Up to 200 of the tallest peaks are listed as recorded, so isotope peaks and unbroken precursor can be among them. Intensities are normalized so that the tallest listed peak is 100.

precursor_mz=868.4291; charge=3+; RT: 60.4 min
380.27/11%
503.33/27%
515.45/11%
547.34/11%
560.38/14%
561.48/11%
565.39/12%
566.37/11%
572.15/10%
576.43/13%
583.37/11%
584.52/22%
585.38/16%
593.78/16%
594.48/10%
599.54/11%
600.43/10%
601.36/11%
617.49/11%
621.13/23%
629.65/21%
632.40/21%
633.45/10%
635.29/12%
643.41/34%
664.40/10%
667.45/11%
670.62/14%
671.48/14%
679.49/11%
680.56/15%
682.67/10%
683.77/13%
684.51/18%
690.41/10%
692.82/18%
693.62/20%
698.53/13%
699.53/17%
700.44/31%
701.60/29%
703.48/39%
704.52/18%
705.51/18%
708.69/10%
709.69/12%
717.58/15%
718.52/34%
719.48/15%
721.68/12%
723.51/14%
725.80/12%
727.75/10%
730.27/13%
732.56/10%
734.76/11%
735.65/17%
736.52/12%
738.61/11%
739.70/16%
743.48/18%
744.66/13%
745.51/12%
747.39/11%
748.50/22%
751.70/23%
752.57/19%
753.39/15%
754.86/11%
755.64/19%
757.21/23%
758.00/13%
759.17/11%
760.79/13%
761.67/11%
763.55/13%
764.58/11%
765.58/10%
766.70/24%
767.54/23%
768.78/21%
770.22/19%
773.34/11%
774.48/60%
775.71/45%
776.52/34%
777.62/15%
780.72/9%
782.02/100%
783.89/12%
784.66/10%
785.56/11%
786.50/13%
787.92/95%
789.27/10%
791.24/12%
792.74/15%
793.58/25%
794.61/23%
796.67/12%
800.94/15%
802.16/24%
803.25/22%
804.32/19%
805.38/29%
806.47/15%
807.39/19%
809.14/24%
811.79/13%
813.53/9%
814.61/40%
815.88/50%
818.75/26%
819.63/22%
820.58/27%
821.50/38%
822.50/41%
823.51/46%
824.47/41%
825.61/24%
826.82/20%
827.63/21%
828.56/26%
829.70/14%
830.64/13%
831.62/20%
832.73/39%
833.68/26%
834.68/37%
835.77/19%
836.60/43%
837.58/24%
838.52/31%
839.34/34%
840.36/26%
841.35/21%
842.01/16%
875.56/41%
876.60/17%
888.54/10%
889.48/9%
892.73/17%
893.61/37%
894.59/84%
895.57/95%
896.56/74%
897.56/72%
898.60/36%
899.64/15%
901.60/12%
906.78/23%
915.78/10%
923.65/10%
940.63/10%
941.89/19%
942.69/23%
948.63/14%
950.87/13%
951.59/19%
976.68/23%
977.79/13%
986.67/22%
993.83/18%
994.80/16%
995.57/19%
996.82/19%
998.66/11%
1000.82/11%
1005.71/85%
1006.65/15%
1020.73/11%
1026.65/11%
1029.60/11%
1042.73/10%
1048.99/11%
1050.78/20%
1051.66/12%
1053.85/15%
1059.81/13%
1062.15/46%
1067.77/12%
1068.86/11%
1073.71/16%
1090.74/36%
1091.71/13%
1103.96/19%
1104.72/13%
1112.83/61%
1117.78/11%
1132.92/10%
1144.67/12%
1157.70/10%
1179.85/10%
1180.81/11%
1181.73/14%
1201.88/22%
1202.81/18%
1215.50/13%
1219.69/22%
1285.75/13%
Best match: LEHTINNLDNVVENTTAAESQIR + a sodium ion in place of a proton (+21.982 Da) (site open) - 90%
Neutral mass: 2602.265 Da
Peak labels:
m/z 380.27: b3
m/z 503.33: y4
m/z 576.43: b5-H2O
m/z 632.40: y5
m/z 633.45: y5 13C
m/z 643.41: b11²⁺
m/z 703.48: y6
m/z 704.52: y6 13C
m/z 774.48: y7
m/z 787.92: y21³⁺
m/z 814.61: b14²⁺
m/z 822.50: b7
m/z 875.56: y8
m/z 876.60: y8 13C
m/z 976.68: y9
m/z 977.79: y9 13C
m/z 986.67: b18²⁺
m/z 1005.71: y18²⁺
m/z 1062.15: y19²⁺
m/z 1090.74: y10
m/z 1091.71: y10 13C
m/z 1112.83: y20²⁺
m/z 1219.69: y11
m/z 1285.75: b11

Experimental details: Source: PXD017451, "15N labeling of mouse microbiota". Recorded for this sample: organism: Mus musculus gut microbiota; material: stool; treatment: 15N-labelled diet; mixture: labelled sample plus unlabelled day 0 reference. The peptides come from proteins digested with trypsin. The instrument in this experiment was LTQ Orbitrap Elite; ions were fragmented by CID. MS2 resolution: low (0.5 m/z tolerance).